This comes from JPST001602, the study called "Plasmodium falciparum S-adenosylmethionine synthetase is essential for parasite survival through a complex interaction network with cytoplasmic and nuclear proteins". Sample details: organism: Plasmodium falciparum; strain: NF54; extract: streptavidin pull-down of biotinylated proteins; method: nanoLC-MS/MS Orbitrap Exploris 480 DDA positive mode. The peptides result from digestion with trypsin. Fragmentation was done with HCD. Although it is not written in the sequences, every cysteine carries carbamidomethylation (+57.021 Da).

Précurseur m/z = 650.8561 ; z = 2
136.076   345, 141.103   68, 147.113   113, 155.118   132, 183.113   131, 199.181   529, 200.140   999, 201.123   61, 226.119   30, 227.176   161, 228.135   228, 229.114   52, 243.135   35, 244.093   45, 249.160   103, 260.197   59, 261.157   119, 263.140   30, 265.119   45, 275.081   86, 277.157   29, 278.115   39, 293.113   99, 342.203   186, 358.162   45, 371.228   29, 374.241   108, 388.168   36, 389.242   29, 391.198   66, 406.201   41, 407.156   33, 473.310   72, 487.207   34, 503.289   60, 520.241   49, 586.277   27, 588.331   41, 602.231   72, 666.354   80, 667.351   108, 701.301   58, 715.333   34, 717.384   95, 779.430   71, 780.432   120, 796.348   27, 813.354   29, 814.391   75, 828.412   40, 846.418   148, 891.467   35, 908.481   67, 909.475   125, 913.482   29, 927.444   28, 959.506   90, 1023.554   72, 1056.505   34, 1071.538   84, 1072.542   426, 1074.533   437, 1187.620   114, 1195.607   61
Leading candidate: ILDLEEDVLNK
Match probability: 99%
Modified residues: none
Calculated mass: 1299.6922 Da
Mass error: +4.2 ppm
Backbone bonds with an ion: 10 of 10
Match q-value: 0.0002
Residues the ladder does not order: none
Peak labels: {"y1": 147.113, "a2": 199.181, "b2": 227.176, "y2": 261.157, "b3": 342.203, "int. DLE": 358.162, "y3": 374.241, "y4": 473.310, "int. DLEE": 487.207, "y5": 588.331, "y6": 717.384, "y7": 846.418, "y8": 959.506, "y9": 1074.533, "y10": 1187.620}
Probable second peptide in the scan: NIYEIYNELK/2 at m/z 649.84, with b2 228.135, y2 260.197, y3 389.242, b3 391.198, b4 520.241, y6 779.430, y7 908.481, y8 1071.538